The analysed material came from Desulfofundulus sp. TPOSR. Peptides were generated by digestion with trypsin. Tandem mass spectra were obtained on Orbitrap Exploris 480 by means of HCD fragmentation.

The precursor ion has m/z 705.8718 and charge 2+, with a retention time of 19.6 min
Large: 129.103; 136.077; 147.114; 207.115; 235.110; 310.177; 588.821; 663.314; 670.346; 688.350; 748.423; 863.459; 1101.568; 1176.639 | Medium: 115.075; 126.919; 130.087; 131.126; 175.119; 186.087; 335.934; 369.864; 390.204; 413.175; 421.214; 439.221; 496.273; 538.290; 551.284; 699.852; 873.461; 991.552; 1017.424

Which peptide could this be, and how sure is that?
AYGQKDPLVEYK (99%)

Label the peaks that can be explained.
748.423 y6
310.177 y2
136.077 Y immonium
207.115 a2
129.103 y1-H2O
1101.568 b10
663.314 b6
863.459 y7
235.110 b2
147.114 y1
588.821 y10²⁺
1176.639 y10
670.346 y11²⁺
130.087 y1-NH3
538.290 y4
439.221 y3
991.552 y8
186.087 internal-GQ
873.461 b8
551.284 b10²⁺
421.214 y3-H2O
496.273 y8²⁺

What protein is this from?
Protein translocase subunit SecA (secA, A0A1M6BYY3, Desulfofundulus thermosubterraneus), residues 786 to 797.